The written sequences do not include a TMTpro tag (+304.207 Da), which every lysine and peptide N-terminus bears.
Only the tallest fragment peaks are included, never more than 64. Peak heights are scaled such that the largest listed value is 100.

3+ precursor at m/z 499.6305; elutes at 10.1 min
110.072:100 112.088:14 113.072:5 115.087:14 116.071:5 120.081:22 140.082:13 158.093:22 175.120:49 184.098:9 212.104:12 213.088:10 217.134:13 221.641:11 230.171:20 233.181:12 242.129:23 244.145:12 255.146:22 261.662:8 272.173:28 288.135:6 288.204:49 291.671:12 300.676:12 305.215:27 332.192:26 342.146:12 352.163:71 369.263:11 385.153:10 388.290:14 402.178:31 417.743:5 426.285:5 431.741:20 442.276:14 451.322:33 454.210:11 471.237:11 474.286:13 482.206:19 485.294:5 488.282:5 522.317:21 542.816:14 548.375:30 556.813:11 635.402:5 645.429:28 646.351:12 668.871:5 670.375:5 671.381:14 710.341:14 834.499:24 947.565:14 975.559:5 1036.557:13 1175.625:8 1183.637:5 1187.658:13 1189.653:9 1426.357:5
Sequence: RSDAQIHIPR (confidence 90%)
Modified residues: only the fixed ones; Monoisotopic mass: 1495.8544 Da; Matched intensity: 39%; Cleavages seen: 7 of 9; Organism: Mus musculus
Peak assignments:
110.072 100 imm. H
112.088 14 imm. R-17
113.072 5 ?
115.087 14 ?
116.071 5 ?
120.081 22 ?
140.082 13 ?
158.093 22 y1-17
175.120 49 y1
184.098 9 ?
212.104 12 ?
213.088 10 ?
217.134 13 ?
221.641 11 ?
230.171 20 ?
233.181 12 ?
242.129 23 ?
244.145 12 ?
255.146 22 y2-17
261.662 8 y4^2
272.173 28 y2
288.135 6 ?
288.204 49 ?
291.671 12 ?
300.676 12 ?
305.215 27 cleaved tag
332.192 26 b3^2
342.146 12 ?
352.163 71 ?
369.263 11 ?
385.153 10 ?
388.290 14 ?
402.178 31 ?
417.743 5 ?
426.285 5 ?
431.741 20 b5^2
442.276 14 ?
451.322 33 ?
454.210 11 ?
471.237 11 ?
474.286 13 ?
482.206 19 ?
485.294 5 ?
488.282 5 b6^2
522.317 21 y4
542.816 14 ?
548.375 30 ?
556.813 11 b7^2
635.402 5 y5
645.429 28 ?
646.351 12 b3-17
668.871 5 ?
670.375 5 ?
671.381 14 ?
710.341 14 ?
834.499 24 y7
947.565 14 a6
975.559 5 b6
1036.557 13 y9
1175.625 8 ?
1183.637 5 ?
1187.658 13 ?
1189.653 9 ?
1426.357 5 ?

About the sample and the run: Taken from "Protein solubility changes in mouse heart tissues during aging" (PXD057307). Organism: Mus musculus. The study examines how protein solubility changes in mouse heart tissue with aging, profiling soluble and insoluble protein fractions. Samples from different ages were labeled with 18-plex TMT, pooled and fractionated, so each run holds all conditions. Conditions of this sample: material: heart tissue; fraction: 31. Protein cleavage by trypsin. For these measurements the instrument was Q Exactive HF and fragmentation was done by HCD.